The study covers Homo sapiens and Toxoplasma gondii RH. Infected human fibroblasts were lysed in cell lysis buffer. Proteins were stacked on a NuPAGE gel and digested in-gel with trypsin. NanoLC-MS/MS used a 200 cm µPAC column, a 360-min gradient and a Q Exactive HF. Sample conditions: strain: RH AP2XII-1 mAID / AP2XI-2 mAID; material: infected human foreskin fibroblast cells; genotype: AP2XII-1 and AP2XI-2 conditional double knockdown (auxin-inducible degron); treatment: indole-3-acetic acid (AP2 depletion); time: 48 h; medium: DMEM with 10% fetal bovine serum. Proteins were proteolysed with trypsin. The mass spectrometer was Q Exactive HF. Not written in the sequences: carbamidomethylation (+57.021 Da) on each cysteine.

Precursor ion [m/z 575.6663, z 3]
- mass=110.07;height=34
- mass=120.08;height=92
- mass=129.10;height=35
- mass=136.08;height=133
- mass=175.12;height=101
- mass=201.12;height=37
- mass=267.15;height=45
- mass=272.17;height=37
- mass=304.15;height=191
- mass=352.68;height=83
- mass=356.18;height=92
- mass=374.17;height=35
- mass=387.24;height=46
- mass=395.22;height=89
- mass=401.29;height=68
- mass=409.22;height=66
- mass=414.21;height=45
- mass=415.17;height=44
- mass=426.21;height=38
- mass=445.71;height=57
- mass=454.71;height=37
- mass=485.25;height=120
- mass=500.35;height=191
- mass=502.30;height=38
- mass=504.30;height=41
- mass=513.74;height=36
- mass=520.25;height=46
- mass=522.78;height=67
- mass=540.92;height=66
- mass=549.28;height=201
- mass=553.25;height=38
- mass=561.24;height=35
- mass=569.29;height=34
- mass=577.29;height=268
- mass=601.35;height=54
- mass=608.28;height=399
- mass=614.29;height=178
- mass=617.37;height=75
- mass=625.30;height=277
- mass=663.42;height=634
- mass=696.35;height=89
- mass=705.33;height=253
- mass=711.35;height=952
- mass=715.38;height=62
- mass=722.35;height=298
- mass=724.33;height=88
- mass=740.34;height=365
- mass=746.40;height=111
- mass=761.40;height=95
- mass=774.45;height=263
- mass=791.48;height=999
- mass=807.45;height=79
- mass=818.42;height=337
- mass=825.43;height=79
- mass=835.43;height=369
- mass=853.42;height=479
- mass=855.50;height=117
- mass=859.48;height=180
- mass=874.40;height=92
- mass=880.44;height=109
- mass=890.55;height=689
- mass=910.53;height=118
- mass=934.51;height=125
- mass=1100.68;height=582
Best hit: QAGRPDPIVQYVLLR, 0.99
Mods: none | Formula: C78H129N23O21 | Calculated mass: 1723.9733 Da | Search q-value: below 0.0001 | Protein match: peptidyl-tRNA hydrolase (BN1205_070600, A0A125YY26) | Residues: 145-159 | Organism: Toxoplasma gondii | Observed mass: 1723.977 Da
What each peak is: 136.08 is imm(Y); 175.12 is y1; 304.15 is b6-H2O++; 352.68 is b7-H2O++; 395.22 is b4-H2O; 401.29 is y3; 409.22 is b8-H2O++; 426.21 is int(GRPD); 500.35 is y4; 522.78 is b10-H2O++; 608.28 is b6-NH3; 625.30 is b6; 663.42 is y5; 705.33 is b7-NH3; 722.35 is b7; 774.45 is y6-NH3; 791.48 is y6; 818.42 is b8-NH3; 890.55 is y7; 934.51 is b9; 1100.68 is y9